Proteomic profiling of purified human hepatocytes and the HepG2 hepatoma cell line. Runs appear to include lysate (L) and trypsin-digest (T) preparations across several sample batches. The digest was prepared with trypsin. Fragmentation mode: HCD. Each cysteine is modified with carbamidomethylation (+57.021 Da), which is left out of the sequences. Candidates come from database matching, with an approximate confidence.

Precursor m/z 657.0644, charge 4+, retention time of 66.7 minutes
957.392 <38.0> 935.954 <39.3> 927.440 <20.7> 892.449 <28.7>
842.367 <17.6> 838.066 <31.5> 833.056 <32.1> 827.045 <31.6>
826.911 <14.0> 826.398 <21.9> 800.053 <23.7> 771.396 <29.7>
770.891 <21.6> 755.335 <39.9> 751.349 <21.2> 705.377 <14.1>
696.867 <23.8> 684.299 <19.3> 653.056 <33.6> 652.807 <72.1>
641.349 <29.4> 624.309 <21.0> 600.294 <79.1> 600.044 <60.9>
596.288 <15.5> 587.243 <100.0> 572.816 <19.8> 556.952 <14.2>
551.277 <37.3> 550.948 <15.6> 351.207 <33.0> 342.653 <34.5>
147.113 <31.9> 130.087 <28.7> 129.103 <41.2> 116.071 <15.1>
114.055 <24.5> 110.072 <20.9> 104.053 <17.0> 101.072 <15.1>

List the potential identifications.
(ac)-ADSRDPASDQMQHWKEQRAAQK
ID confidence: 0.99

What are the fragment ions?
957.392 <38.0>[b9] 935.954 <39.3>[y15++] 927.440 <20.7>[y15-NH3++] 892.449 <28.7>[y14++]
842.367 <17.6>[b8] 838.066 <31.5>[y21+++] 833.056 <32.1>[?] 827.045 <31.6>[b21+++]
826.911 <14.0>[?] 826.398 <21.9>[?] 800.053 <23.7>[?] 771.396 <29.7>[y12++ isotope]
770.891 <21.6>[y12++] 755.335 <39.9>[b7] 751.349 <21.2>[?] 705.377 <14.1>[y11++]
696.867 <23.8>[y11-NH3++] 684.299 <19.3>[b6] 653.056 <33.6>[precursor-NH3++++ isotope] 652.807 <72.1>[precursor-NH3++++]
641.349 <29.4>[y10++] 624.309 <21.0>[y15+++] 600.294 <79.1>[y20++++ isotope] 600.044 <60.9>[y20++++]
596.288 <15.5>[?] 587.243 <100.0>[b5] 572.816 <19.8>[y9++] 556.952 <14.2>[y13+++]
551.277 <37.3>[?] 550.948 <15.6>[?] 351.207 <33.0>[y6++] 342.653 <34.5>[b6++]
147.113 <31.9>[y1] 130.087 <28.7>[y1-NH3] 129.103 <41.2>[y1-H2O] 116.071 <15.1>[?]
114.055 <24.5>[b1] 110.072 <20.9>[immonium H] 104.053 <17.0>[immonium M] 101.072 <15.1>[immonium Q]